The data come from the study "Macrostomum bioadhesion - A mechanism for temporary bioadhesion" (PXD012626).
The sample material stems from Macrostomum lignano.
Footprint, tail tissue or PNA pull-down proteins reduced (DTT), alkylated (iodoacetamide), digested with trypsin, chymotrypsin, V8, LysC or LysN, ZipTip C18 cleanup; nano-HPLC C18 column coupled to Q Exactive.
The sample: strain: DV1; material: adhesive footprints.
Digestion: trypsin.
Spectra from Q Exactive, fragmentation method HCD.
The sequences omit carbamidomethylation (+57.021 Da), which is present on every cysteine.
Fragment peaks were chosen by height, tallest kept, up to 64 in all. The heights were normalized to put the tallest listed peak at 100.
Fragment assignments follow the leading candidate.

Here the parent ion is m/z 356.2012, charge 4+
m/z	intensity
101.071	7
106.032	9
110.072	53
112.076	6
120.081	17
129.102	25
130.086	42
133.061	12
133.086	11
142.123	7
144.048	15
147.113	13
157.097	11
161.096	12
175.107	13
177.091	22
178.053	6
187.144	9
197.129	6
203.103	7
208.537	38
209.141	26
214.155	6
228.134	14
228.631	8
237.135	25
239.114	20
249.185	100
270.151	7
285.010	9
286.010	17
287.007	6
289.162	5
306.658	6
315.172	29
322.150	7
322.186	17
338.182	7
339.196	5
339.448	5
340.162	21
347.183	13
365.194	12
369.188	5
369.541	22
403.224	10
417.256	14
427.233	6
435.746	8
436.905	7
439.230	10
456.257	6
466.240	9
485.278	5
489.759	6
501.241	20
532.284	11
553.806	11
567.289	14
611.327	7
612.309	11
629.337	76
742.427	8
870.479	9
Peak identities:
y1	147.113
y3	417.256
y4	532.284
y5	629.337
y5^2+	315.172
y6	742.427
y7	870.479
y7^2+	435.746
y8^2+	485.278
y9^2+	553.806
y9^3+	369.541
y10^3+	403.224
y11^3+	436.905
y1-18	129.102
y1-17	130.086
y5-18	611.327
y5-17	612.309
y5-17^2+	306.658
y7-17^2+	427.233
b2-18	197.129
a2	187.144
int. TTH-18	322.150
int. THV	338.182
int. TTH	340.162
int. HVQ	365.194
int. PDR	369.188
int. TTHV	439.230
int. THVQ	466.240
imm(Q)	101.071
imm(H)	110.072
Best candidate: ITTHVQLPDRNK (confidence 99%)
Modified residues: none | Explained intensity: 48% | Source protein: VWFA domain-containing protein (BOX15_Mlig022224g1, A0A267GJ37) | Location: 2088-2099 | Measured neutral mass: 1420.776 Da | Residues whose order the peaks leave open: R10-N11